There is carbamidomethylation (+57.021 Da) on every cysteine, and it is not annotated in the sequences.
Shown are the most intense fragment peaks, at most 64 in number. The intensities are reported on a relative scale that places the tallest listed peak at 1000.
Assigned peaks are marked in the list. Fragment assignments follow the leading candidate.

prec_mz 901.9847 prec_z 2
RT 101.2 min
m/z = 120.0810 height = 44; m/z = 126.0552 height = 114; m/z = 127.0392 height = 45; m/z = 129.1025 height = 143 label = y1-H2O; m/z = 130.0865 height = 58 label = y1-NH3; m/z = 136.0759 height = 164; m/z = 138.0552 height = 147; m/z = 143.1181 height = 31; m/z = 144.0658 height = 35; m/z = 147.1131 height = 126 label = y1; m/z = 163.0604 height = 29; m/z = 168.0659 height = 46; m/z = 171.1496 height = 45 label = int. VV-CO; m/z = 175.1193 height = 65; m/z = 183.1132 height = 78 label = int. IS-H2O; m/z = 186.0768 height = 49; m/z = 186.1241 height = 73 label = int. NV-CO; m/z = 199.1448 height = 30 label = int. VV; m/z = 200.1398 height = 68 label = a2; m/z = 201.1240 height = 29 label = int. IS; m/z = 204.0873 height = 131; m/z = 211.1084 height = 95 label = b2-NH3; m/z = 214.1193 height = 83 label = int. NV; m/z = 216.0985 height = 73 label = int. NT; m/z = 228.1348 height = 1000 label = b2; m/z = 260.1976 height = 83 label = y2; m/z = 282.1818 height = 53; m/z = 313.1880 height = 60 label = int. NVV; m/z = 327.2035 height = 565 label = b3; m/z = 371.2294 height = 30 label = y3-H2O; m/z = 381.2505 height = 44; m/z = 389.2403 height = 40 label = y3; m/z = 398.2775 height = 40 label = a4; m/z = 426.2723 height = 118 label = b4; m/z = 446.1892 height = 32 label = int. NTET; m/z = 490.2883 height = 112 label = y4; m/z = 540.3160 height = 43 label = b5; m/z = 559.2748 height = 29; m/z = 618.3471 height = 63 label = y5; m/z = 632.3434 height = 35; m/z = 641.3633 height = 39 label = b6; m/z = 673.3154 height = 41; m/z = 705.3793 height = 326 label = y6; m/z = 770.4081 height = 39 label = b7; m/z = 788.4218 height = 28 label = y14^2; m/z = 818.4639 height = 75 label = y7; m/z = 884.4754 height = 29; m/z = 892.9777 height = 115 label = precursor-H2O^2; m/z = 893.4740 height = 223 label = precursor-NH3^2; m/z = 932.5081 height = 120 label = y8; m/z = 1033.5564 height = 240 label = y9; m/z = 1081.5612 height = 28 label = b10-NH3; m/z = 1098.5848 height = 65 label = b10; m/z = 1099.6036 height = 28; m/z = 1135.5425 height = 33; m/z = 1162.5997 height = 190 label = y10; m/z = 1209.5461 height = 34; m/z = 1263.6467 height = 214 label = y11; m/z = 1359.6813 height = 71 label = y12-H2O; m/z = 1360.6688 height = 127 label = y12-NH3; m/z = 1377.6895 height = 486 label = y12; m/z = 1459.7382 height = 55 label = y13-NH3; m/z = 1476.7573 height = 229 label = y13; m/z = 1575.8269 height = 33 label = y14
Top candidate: LNVVNTETNISQTEIK
Chance of being right: 0.99
Modified residues: none
Formula: C76H131N21O29
Share of listed intensity explained: 83%
Protein: DNA repair protein RAD50 (A0A8R2LWW5)
Position in protein: 227-242
Order not shown by the fragments: L1-N2

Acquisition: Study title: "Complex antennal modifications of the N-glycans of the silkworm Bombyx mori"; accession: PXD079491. Organism of origin: Bombyx mori. Conditions of this sample: extract: HILIC glycopeptide enrichment, trypsin in-solution digest. Digestion protease: trypsin. The instrument was Q Exactive HF, and the fragmentation method was HCD.